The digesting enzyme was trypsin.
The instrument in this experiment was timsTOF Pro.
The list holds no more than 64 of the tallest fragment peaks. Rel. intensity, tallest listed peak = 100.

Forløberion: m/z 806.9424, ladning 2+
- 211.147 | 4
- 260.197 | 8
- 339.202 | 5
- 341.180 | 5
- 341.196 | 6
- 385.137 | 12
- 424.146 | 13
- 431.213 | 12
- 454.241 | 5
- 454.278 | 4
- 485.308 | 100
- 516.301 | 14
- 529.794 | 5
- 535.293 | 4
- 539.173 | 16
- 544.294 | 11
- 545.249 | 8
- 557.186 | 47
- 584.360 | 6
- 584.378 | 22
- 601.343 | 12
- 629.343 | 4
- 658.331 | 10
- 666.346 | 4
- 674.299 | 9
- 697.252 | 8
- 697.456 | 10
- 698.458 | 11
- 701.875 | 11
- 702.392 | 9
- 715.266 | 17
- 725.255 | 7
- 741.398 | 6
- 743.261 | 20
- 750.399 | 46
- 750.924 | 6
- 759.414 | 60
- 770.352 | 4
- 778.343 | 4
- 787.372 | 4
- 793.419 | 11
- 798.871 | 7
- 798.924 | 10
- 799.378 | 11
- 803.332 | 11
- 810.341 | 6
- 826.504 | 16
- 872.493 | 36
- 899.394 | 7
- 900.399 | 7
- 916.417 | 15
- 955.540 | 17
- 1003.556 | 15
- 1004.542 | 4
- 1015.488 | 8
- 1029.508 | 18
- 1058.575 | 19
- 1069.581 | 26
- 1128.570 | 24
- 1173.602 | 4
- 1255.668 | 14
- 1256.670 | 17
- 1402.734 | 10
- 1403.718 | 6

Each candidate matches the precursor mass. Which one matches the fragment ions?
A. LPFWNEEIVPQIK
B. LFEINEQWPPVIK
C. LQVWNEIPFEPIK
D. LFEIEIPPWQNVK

Best fit: A
Match counts for b and y ions: 19 for A, 2 for B, 2 for C and 1 for D.

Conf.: almost certain
Labelled peaks: y4 (485.308), y12^2+ (750.399), y9 (1069.581), b9 (1128.570), y5 (584.378), b8 (1029.508), y8 (955.540), y10 isotope (1256.670), y7 (826.504), b7 (916.417), y10 (1255.668), internal PFWNEE (803.332), y11^2+ (701.875), b4 (544.294), b5 (658.331), y6 (697.456), y11 (1402.734), internal PFWN (545.249), y2 (260.197), b7-NH3 isotope (900.399), b7-NH3 (899.394), y12-H2O^2+ (741.398), internal PQI (339.202), b2 (211.147), b6 (787.372), b6-NH3 (770.352), y9^2+ (535.293)